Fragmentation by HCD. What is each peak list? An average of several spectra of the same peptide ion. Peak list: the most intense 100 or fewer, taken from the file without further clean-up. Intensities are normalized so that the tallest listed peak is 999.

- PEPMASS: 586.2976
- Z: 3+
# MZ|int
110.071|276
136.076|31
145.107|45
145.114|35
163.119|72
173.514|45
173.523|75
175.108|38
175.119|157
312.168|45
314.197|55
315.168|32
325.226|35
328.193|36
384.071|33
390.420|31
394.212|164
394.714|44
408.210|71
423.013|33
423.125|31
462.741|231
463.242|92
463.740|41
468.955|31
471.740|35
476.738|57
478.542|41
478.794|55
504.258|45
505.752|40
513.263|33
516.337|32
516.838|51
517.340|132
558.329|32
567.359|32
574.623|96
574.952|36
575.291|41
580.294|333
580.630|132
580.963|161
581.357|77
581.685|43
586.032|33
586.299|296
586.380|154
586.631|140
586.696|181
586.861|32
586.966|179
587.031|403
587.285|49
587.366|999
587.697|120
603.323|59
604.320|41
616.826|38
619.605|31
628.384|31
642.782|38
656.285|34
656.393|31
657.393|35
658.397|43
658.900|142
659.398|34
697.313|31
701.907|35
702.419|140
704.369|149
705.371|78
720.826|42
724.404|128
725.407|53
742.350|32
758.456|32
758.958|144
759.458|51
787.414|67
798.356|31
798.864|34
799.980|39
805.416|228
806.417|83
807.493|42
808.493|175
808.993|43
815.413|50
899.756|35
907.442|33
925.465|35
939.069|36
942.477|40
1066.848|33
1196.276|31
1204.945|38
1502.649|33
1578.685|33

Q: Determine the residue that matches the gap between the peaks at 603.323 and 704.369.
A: A gap of 101.046 fits threonine (T), residue mass 101.048.

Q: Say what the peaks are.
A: 110.071 imm H, 145.107 tag ion, 175.119 y1+, 315.168 internal SQV, 328.193 b4++, 394.212 y7-H2O++, 394.714 y7-H2O++ isotope, 408.210 b5++, 462.741 y8-H2O++, 463.242 y8-H2O++ isotope, 463.740 y8-H2O++ 2nd isotope, 471.740 y8++, 476.738 b6++, 580.294 prec-H2O+++, 580.630 prec-H2O+++ isotope, 580.963 prec-H2O+++ 2nd isotope, 586.299 prec+++, 586.631 prec+++ isotope, 586.966 prec+++ 2nd isotope, 603.323 y5+, 604.320 y5+ isotope, 704.369 y6+, 705.371 y6+ isotope, 742.350 b11++, 787.414 y7-H2O+, 805.416 y7+, 806.417 y7+ isotope, 815.413 b5+, 942.477 y8+

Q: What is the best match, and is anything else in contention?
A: [+144.1021]-RAPWC[+57.0215]HTTNSQVR, probability 0.99

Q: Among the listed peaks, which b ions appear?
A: b4, b5, b6 and b11.

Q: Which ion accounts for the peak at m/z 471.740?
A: You are looking at y8++ at m/z 471.740, which corresponds to the last 8 residues (HTTNSQVR), charge 2+.